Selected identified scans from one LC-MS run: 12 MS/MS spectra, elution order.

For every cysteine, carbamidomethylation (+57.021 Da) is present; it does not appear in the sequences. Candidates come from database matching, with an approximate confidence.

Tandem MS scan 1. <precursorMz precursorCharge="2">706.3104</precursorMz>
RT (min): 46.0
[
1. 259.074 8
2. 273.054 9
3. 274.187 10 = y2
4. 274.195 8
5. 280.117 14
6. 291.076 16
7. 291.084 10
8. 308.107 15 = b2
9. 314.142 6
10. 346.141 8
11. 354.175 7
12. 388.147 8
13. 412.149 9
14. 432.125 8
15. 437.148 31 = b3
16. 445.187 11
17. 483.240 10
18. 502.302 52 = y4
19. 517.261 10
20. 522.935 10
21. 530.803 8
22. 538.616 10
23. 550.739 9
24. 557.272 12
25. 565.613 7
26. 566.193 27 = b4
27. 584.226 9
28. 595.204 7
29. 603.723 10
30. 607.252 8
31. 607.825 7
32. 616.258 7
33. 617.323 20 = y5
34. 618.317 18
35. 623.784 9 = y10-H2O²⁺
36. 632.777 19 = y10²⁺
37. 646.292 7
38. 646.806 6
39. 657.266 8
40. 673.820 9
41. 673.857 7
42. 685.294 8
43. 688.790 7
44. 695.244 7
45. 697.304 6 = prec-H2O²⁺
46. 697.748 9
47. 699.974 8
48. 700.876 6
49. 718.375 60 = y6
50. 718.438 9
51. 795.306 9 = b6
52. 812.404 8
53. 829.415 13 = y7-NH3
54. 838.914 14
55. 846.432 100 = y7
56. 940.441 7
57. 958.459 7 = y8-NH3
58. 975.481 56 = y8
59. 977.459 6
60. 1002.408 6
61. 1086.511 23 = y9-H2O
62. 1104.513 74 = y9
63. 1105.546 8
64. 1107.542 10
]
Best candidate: FCEEQTDEVVR
Match confidence: 99%
PTMs: only the fixed ones | Chemical formula: C58H90N16O23S | Precursor mass error: -1.6 ppm

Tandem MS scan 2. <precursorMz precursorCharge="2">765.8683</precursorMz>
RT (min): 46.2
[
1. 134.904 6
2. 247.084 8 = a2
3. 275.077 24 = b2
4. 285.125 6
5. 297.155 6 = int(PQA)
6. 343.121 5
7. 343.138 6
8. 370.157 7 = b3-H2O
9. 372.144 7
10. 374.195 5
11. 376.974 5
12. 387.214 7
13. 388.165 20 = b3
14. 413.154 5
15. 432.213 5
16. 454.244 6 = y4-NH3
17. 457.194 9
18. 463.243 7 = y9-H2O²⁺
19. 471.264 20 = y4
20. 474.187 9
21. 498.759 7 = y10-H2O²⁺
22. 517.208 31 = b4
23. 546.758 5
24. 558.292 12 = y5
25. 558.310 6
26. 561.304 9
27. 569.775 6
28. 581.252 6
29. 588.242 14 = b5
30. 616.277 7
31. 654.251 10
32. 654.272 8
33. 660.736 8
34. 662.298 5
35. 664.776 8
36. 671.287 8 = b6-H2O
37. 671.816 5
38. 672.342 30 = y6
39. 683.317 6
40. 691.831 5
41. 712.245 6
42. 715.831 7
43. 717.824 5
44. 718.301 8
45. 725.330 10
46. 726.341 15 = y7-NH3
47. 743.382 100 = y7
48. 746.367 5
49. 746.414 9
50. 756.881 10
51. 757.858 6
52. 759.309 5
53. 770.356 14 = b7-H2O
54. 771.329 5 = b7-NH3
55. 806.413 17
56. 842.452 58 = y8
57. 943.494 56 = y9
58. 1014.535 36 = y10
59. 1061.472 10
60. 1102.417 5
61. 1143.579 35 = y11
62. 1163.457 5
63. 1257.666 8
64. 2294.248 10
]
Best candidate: NCLEATVANSPQAR
Match confidence: 99%
PTMs: only the fixed ones | Chemical formula: C61H103N21O23S | Precursor mass error: -2.3 ppm

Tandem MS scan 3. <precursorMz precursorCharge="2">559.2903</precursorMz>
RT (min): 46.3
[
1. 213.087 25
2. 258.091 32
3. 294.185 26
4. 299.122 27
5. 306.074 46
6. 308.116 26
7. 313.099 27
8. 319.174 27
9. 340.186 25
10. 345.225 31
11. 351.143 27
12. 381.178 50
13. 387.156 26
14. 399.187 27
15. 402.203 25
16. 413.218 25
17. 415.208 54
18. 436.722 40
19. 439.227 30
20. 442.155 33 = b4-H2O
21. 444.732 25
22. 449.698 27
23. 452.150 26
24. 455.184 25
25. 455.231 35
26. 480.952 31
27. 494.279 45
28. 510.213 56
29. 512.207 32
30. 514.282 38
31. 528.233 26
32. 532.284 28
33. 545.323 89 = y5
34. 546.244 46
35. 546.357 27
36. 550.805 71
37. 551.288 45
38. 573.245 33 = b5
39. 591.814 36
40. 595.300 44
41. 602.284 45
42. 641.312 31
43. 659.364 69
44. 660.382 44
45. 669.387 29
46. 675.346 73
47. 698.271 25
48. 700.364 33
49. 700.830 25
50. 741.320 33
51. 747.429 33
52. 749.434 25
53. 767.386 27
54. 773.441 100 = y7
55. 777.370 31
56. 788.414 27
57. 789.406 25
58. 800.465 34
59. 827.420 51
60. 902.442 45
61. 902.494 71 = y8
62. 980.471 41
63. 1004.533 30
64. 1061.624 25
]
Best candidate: NTEDISTLPK
Match confidence: 90%
PTMs: none | Chemical formula: C47H80N12O19 | Precursor mass error: -0.2 ppm

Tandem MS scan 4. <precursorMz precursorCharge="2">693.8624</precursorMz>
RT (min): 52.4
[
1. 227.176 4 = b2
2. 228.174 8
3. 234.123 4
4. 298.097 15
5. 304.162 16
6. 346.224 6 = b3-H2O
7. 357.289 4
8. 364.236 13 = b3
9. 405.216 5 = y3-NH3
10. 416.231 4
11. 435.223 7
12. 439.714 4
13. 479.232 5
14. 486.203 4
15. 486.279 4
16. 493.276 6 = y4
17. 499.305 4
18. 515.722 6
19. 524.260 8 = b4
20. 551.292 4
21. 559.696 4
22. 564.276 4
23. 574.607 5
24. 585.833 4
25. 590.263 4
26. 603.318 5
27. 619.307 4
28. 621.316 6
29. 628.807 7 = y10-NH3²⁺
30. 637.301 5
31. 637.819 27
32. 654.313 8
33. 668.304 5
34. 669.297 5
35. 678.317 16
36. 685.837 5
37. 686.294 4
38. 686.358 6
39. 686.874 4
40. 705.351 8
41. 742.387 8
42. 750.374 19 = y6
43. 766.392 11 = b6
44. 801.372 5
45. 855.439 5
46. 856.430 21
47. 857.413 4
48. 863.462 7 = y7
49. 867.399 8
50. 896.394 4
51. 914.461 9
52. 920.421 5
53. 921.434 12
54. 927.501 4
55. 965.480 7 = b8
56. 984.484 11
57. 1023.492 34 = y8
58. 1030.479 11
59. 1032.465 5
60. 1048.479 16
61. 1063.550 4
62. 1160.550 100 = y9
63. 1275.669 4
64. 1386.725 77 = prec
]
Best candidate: ILHCLEQAQFK
Match confidence: 99%
PTMs: only the fixed ones | Chemical formula: C62H99N17O17S | Precursor mass error: -1.7 ppm

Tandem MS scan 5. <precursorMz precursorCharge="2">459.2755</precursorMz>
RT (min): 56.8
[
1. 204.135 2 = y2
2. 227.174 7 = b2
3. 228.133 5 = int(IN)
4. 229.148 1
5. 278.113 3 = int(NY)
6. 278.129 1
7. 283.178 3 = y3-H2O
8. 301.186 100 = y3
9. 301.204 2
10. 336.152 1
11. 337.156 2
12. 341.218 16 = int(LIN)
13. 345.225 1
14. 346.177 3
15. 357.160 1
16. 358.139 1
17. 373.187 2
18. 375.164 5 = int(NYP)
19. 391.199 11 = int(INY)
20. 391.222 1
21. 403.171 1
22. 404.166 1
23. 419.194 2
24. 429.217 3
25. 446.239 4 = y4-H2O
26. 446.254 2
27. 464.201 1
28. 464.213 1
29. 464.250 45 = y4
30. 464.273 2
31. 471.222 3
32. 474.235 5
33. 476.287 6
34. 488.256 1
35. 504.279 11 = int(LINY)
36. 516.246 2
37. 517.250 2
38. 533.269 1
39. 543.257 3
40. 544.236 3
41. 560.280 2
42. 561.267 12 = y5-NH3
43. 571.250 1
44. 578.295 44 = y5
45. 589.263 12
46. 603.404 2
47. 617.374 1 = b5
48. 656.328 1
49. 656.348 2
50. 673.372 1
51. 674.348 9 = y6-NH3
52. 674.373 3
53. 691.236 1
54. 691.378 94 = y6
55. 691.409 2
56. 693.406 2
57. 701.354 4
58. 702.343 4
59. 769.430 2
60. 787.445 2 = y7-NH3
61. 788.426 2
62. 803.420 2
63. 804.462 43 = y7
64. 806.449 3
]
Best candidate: ILINYPGK
Match confidence: 99%
PTMs: none | Chemical formula: C44H72N10O11 | Precursor mass error: -1.9 ppm

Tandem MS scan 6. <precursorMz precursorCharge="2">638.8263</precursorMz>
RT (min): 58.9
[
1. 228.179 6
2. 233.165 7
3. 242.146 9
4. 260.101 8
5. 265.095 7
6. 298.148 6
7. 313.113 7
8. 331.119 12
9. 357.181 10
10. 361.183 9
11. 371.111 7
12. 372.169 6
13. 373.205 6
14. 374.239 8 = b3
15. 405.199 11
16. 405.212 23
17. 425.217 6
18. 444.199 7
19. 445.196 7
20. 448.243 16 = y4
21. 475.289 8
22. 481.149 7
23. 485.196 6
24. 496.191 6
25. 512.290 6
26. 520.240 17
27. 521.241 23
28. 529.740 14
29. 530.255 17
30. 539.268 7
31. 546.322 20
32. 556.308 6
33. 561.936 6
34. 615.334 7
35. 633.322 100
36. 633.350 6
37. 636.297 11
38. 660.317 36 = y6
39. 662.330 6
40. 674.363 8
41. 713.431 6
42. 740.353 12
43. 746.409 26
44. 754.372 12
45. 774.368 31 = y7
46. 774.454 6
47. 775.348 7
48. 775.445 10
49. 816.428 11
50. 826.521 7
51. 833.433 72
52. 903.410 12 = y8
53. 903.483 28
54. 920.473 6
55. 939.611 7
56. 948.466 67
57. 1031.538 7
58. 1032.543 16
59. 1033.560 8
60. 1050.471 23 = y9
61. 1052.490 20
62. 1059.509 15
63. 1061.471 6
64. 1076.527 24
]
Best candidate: ILFENPDEATK
Match confidence: 90%
PTMs: none | Chemical formula: C57H89N13O20 | Precursor mass error: +2.6 ppm

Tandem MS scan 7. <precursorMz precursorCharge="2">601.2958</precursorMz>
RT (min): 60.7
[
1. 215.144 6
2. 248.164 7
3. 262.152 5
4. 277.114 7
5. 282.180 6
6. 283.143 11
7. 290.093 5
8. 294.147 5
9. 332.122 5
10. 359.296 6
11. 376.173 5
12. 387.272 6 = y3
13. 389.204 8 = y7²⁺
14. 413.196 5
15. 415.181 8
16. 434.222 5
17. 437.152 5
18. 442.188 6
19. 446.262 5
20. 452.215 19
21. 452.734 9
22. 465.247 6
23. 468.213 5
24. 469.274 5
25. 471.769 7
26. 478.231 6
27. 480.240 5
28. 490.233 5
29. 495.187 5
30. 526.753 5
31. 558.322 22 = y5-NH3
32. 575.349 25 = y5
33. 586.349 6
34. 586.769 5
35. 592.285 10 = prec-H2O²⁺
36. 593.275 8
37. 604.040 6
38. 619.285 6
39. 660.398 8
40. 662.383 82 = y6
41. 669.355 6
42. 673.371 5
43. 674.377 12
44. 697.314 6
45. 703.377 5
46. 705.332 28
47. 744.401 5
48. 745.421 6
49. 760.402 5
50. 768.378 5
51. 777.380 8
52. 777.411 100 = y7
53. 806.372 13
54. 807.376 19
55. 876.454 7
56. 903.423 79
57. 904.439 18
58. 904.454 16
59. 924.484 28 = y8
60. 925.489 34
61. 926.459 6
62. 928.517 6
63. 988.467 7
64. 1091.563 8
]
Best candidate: GGYFDSSTIVR
Match confidence: 99%
PTMs: none | Chemical formula: C53H80N14O18 | Precursor mass error: -0.4 ppm

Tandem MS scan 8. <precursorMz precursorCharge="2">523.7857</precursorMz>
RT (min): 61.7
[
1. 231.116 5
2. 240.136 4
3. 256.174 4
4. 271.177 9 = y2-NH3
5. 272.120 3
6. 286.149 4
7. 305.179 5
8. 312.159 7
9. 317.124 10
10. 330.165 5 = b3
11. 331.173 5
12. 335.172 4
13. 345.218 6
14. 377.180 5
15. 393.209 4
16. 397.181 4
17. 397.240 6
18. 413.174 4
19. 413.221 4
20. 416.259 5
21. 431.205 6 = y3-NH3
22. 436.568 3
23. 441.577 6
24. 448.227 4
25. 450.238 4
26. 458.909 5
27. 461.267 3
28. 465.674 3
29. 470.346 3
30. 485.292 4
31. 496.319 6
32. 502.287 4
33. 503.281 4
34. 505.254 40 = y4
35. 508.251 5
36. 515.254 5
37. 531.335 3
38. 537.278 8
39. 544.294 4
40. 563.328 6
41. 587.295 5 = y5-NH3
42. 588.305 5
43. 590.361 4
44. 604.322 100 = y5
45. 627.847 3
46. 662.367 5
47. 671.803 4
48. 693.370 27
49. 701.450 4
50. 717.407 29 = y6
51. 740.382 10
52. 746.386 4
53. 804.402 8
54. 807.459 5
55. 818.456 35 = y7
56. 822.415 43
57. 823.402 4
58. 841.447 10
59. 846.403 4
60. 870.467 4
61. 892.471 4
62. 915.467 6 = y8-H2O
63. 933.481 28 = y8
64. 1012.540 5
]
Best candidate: IDTLVGCIR
Match confidence: 99%
PTMs: only the fixed ones | Chemical formula: C44H79N13O14S | Precursor mass error: -2.1 ppm

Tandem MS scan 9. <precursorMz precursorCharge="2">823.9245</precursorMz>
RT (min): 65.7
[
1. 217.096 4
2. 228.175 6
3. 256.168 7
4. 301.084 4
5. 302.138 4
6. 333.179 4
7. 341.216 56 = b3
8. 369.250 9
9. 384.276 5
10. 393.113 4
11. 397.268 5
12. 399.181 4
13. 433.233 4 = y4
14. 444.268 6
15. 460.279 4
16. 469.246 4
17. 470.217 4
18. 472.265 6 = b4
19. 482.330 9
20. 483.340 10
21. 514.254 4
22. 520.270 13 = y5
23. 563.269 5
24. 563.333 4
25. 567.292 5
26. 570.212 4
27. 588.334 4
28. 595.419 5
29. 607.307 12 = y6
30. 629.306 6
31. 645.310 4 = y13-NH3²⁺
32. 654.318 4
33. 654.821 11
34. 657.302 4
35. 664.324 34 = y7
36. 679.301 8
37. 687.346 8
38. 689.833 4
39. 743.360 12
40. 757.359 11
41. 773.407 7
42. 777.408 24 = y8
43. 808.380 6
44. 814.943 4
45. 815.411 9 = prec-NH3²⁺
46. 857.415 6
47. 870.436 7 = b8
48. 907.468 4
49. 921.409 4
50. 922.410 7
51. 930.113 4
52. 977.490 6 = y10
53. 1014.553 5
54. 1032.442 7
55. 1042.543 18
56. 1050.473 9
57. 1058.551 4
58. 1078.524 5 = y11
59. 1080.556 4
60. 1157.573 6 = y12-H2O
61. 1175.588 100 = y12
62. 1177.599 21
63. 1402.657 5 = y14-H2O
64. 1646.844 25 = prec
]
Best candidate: ILNMPTAELGSSASQK
Match confidence: 99%
PTMs: none | Chemical formula: C69H119N19O25S | Precursor mass error: -0.0 ppm

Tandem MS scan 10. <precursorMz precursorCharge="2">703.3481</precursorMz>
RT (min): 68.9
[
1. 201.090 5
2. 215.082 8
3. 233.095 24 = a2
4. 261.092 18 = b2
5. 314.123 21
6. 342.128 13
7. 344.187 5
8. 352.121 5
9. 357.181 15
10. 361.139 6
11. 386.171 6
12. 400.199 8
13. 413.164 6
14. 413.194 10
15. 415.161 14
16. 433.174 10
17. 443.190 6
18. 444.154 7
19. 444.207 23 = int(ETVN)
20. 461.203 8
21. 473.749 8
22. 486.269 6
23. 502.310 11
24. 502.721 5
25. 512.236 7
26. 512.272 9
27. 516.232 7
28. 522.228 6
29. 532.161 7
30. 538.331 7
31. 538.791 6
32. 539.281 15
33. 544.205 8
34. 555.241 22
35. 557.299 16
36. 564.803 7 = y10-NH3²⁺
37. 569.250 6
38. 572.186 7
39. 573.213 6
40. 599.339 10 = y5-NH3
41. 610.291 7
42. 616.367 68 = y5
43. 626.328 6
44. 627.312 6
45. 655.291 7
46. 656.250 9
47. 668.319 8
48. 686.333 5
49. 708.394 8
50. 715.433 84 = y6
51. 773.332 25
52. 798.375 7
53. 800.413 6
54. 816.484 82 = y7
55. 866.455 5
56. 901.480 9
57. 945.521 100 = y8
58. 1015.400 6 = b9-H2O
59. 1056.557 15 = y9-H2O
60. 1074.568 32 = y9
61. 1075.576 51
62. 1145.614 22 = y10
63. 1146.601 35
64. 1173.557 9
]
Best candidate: EMAEETVNELIK
Match confidence: 99%
PTMs: none | Chemical formula: C59H100N14O23S | Precursor mass error: +0.7 ppm

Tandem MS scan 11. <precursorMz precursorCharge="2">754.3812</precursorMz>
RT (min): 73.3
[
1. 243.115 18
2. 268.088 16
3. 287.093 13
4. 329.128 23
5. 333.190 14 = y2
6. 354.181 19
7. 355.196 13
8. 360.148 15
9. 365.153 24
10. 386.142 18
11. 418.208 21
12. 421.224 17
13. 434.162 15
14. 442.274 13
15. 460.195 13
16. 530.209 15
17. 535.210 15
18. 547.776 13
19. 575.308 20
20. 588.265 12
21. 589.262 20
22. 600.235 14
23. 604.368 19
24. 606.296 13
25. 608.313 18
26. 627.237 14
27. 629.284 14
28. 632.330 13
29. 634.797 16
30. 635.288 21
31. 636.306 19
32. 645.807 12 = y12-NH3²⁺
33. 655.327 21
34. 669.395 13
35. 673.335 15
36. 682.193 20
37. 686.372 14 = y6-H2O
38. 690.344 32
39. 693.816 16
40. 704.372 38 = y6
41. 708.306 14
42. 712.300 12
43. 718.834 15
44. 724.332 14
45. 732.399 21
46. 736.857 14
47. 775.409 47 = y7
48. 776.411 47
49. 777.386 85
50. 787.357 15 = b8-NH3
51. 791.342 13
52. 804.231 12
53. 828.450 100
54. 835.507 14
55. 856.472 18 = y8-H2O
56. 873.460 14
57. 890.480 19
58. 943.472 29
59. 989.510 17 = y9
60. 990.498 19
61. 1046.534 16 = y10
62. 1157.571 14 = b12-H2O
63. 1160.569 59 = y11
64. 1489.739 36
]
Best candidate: VTFNGDVAGNLSWK
Match confidence: 90%
PTMs: none | Chemical formula: C68H102N18O21 | Precursor mass error: +0.8 ppm

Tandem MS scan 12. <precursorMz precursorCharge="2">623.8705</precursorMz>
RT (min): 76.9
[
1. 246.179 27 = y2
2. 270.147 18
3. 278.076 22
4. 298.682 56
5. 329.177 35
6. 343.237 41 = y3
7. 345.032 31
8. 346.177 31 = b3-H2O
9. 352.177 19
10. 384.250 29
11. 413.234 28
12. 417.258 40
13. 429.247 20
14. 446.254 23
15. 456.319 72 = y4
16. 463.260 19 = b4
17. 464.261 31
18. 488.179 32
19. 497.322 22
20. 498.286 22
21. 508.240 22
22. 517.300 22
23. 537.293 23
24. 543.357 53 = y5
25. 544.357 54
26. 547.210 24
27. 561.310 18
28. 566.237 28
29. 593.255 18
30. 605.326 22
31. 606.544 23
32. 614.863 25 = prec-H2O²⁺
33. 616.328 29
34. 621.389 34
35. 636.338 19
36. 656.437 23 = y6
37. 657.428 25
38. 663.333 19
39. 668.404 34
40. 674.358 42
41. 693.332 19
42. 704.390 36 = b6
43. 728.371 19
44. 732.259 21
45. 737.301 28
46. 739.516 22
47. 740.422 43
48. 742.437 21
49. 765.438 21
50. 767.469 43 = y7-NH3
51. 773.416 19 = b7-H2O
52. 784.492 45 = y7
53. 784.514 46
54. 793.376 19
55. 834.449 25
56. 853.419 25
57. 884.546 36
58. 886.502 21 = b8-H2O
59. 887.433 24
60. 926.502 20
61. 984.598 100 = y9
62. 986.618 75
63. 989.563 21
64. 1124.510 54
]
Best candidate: VYTVQLSLPVK
Match confidence: 99%
PTMs: none | Chemical formula: C59H99N13O16 | Precursor mass error: -5.5 ppm

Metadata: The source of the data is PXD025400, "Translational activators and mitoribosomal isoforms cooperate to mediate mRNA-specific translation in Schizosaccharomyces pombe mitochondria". The sample was obtained from Schizosaccharomyces pombe 927. Recorded for this sample: material: mitochondria; extract: anti-cMyc immunoprecipitate. Protease for the digest: trypsin. Acquired on timsTOF Pro.